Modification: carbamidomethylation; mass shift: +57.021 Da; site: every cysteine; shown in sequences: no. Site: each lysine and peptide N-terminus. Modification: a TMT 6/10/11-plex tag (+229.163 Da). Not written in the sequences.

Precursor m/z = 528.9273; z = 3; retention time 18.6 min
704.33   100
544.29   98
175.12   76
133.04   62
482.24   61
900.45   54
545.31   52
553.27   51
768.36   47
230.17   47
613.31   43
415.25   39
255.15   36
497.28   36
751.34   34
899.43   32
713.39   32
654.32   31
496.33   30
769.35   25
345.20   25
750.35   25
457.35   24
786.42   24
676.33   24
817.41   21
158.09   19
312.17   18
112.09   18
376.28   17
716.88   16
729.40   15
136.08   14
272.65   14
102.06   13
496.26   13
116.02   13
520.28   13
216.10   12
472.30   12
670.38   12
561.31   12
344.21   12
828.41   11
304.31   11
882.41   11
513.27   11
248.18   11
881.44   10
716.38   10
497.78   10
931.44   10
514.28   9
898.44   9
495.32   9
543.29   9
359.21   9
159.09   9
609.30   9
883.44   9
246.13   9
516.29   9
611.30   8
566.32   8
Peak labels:
| m/z | ion |
|---|---|
| 175.12 | y1 +R |
| 482.24 | y4 +GSY |
| 553.27 | y5 +A |
| 654.32 | y6 +T |
| 768.36 | y7 +N |
| 881.44 | y8 +I |
| 344.21 | b1 +N |
| 415.25 | b2 +A |
| 544.29 | b3 +E |
| 704.33 | b4 +C |
| 817.41 | b5 +I |
| 158.09 | y1-NH3 |
| 750.35 | y7-H2O |
| 751.34 | y7-NH3 |
| 516.29 | a3 |
| 676.33 | a4 |
| 216.10 | internal NT |
| 102.06 | immonium E |
| 112.09 | immonium R-NH3 |
| 133.04 | immonium C(cam) |
| 136.08 | immonium Y |
| 230.17 | intact tag |
Putative peptide: NAECINTAGSYR [99%]
Modifications: only the fixed ones; Calculated monoisotopic mass: 1583.7565 Da; Precursor mass error: +2.3 ppm; Bond coverage: 9 of 11; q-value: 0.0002; Protein: Fibrillin-1 (Fbn1, A6HPX0); Location: 1822-1833; Taxon: Rattus norvegicus; Order not shown by the fragments: G9-Y11

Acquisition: The sample derives from Rattus norvegicus. Sample conditions: material: adenohypophysis; multiplexed conditions: negative control and GnRH (gonadorelin) treated. Proteins were cut into peptides with trypsin. Note that the data were acquired on Q Exactive HF with HCD fragmentation.